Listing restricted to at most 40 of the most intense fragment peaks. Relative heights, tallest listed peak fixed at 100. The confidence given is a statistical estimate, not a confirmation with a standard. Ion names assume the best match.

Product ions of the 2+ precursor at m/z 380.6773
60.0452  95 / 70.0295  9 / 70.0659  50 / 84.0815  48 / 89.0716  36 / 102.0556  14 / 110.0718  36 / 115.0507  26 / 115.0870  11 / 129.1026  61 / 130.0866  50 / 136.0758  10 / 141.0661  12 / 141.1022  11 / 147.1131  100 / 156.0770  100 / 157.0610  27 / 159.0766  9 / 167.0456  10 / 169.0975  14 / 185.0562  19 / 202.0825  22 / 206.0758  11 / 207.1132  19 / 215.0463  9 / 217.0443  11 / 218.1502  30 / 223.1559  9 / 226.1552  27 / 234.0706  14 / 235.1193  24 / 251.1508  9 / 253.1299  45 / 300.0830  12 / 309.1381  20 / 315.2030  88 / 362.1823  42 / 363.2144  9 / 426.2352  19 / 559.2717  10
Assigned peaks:
147.1131,y1
218.1502,y2
315.2030,y3
559.2717,y5
202.0825,b2
129.1026,y1-H2O
130.0866,y1-NH3
426.2352,y4-H2O
185.0562,b2-NH3
300.0830,b3-NH3
60.0452,a1
141.1022,PA-CO internal
169.0975,PA internal
70.0659,immonium P
84.0815,immonium K-NH3
102.0556,immonium E
Peptide candidates:
  SNDEPAK (very high, 98%)
Calculated monoisotopic mass: 759.3399 Da
Mass error: +0.2 ppm
Share of listed intensity explained: 55%
Backbone bonds with an ion: 4 of 6
Stretches of unproven order: S1-N2, D3-E4

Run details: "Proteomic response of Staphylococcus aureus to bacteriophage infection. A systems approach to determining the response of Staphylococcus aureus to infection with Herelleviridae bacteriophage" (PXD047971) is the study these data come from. Sample species: Staphylococcus aureus. Recorded for this sample: strain: SA191REV (sequence type 239); material: cells; medium: LB. Protease for the digest: trypsin. What were the spectra measured on? Q Exactive HF.